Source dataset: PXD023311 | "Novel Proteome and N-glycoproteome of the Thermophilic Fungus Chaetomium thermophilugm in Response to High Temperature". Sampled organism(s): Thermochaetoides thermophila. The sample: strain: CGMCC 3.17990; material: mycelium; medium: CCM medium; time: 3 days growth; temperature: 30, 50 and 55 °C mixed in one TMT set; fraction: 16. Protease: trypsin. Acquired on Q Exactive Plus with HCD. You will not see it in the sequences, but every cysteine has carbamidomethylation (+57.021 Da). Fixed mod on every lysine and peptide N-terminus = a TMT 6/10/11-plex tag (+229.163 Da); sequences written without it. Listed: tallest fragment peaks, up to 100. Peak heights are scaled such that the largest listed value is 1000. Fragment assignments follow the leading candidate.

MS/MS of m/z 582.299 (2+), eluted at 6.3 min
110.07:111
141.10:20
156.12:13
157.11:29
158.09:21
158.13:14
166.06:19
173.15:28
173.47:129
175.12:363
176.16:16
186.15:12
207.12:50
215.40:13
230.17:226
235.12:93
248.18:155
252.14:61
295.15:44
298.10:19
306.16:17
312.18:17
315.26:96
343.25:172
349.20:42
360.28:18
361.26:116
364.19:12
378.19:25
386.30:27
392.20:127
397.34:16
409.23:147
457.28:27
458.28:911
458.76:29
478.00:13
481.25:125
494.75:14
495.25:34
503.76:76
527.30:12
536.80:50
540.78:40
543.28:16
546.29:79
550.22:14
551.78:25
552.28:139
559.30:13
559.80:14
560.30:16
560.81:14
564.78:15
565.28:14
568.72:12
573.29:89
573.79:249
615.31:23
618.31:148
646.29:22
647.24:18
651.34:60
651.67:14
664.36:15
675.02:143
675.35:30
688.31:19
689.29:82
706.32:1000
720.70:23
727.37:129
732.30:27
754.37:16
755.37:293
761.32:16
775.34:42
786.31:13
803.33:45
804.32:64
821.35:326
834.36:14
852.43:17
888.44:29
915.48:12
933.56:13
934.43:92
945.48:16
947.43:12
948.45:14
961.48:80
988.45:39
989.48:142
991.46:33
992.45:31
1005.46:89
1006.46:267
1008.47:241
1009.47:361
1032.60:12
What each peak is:
175.12,y1 +R
312.18,y2 +H
409.23,y3 +P
546.29,y4 +H
706.32,y5 +C
821.35,y6 +N[+0.9840]
343.25,b1 +L
458.28,b2 +N[+0.9840]
618.31,b3 +C
755.37,b4 +H
378.19,b4^2+
852.43,b5 +P
989.48,b6 +H
495.25,b6^2+
157.11,y1-18
158.09,y1-17
295.15,y2-17
392.20,y3-17
689.29,y5-17
804.32,y6-17
315.26,a1
727.37,a4
961.48,a6
573.29,precursor-18^2+
573.79,precursor-17^2+
207.12,internal HP-28
235.12,internal HP
298.10,internal CH
110.07,immonium H
230.17,cleaved tag
Ranking:
1) LN[+0.9840]CHPHR (confident)
Modifications: deamidation on N2
Molecular formula: C46[13C]4H79N16[15N]O13S
Calculated mass: 1162.5869 Da
Matched intensity: 62%
Cleavages seen: 6 of 6
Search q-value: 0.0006
Protein: glutamine--fructose-6-phosphate transaminase (isomerizing) (CTHT_0003740, G0RZP9)
Location: 146-152
Protein's organism: Chaetomium thermophilum
Precursor neutral mass: 1162.583 Da